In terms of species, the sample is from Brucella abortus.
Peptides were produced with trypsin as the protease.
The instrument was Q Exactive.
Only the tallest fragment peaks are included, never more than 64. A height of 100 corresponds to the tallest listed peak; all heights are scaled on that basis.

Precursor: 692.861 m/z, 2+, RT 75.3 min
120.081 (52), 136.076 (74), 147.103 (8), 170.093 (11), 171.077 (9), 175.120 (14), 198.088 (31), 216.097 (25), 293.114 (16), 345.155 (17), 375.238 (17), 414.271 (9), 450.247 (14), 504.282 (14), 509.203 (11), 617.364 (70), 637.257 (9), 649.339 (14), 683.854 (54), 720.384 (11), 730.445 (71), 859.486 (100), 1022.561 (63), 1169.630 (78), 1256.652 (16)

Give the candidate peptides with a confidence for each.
{"QSFYEILESLR": "99%"}

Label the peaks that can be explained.
175.120 = y1, 375.238 = y3, 504.282 = y4, 617.364 = y5, 730.445 = y6, 859.486 = y7, 1022.561 = y8, 1169.630 = y9, 1256.652 = y10, 216.097 = b2, 198.088 = b2-H2O, 345.155 = b3-H2O, 509.203 = b4-NH3, 637.257 = b5-H2O, 683.854 = prec-H2O++, 293.114 = internal-YE, 120.081 = immonium F, 136.076 = immonium Y

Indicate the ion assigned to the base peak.
Ion: y7. m/z: 859.486. Corresponds to the last 7 residues (EILESLR), charge 1+.

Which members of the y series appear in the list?
y1, y3, y4, y5, y6, y7, y8, y9 and y10.